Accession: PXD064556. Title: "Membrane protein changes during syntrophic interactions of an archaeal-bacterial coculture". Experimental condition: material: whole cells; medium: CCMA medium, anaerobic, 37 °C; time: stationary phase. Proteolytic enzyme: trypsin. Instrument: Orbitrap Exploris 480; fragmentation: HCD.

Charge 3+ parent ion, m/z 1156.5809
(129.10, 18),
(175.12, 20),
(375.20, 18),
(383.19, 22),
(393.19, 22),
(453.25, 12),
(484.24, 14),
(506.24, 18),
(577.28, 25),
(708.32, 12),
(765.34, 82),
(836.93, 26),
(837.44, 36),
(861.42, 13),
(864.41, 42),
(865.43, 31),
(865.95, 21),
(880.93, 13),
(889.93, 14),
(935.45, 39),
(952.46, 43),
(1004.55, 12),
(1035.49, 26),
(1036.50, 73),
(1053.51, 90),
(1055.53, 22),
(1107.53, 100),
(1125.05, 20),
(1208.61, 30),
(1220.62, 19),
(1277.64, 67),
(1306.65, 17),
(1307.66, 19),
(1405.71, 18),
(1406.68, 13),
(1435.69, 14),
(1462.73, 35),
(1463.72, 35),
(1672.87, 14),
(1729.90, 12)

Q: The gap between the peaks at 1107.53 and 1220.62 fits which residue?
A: A residue mass of 113.08, that of leucine or isoleucine (L/I), matches the observed gap of 113.09.

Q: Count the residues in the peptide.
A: The peptide is 35 residues long.

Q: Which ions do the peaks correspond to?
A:
175.12 y1
375.20 y3
506.24 y4
577.28 y5
708.32 y6
765.34 y7
864.41 y8
935.45 y9
1036.50 y10
1107.53 y11
1220.62 y12
1277.64 y13
1462.73 y15
1672.87 y17
836.93 y17²⁺
1729.90 y18
393.19 b4
952.46 b9
1053.51 b10
1306.65 b13
1435.69 b14
1035.49 b10-H2O
383.19 PGVE internal
453.25 PLGQG internal
484.24 PGVET internal
837.44 y17²⁺+i
1307.66 b13+i
1463.72 y15+i

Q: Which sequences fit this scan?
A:
1) TPGHPEYGITPGVETTTGPLGQGIATAVGMAMAER [almost certain]

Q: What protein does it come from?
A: Transketolase (tkt, Q728S3, Nitratidesulfovibrio vulgaris), residues 97 to 131.

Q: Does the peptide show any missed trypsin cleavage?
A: None present.

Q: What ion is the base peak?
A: m/z 1107.53 is due to y11, that is, the last 11 residues (ATAVGMAMAER), charge 1+.